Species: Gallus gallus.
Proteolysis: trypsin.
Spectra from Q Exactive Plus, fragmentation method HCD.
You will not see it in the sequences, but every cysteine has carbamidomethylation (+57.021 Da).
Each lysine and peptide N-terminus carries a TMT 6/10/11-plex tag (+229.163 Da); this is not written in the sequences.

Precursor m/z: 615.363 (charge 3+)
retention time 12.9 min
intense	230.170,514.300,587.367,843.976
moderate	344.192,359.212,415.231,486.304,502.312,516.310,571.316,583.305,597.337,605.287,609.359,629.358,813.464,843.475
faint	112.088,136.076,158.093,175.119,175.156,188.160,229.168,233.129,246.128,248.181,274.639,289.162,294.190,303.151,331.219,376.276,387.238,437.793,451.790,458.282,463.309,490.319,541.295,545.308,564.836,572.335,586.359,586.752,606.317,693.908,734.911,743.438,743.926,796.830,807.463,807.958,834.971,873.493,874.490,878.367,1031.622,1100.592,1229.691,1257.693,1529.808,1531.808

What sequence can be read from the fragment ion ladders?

The precursor appears at m/z 615.363 with charge 3+; its neutral mass is 1843.067 Da.

Here is the y series, read from the C-terminus and starting from water plus a proton (19.018):
y1 376.276: +357.258 = K(+229.16)
y2 490.319: +114.043 = N
y3 587.367: +97.048 = P
y5 813.464: +226.097 = perhaps E + P (order unknown)
From the end of the y ladder to the whole peptide (MH+): 1030.61 = an open gap

From a start of one proton (1.007), the b ions read from the N-terminal end:
b1 359.212: +358.205 = E with the terminal +229.16
b2 458.282: +99.070 = V
b3 545.308: +87.026 = S
b5 1031.622: +486.314 = perhaps E + K(+229.16) (order unknown)

Together the steps give EVS<486.314><226.097>PNK, with each open stretch written as its mass.

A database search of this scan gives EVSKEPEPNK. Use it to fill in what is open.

K(+229.16)E weighs 486.300, for the gap of 486.314.
PE weighs 226.095, for the gap of 226.097.
The whole peptide comes to 1843.066 Da, against 1843.067 measured.

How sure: 99%
Peaks accounted for:
* 230.170 = tag ion
* 294.190 = y3 2+
* 331.219 = a1
* 359.212 = b1
* 376.276 = y1
* 451.790 = b4 2+
* 458.282 = b2
* 490.319 = y2
* 516.310 = b5 2+
* 545.308 = b3
* 564.836 = b6 2+
* 587.367 = y3
* 609.359 = parent-H2O 3+
* 629.358 = b7 2+
* 693.908 = y8 2+
* 734.911 = b9 2+
* 743.438 = y9 2+
* 813.464 = y5
* 1031.622 = b5
* 1257.693 = b7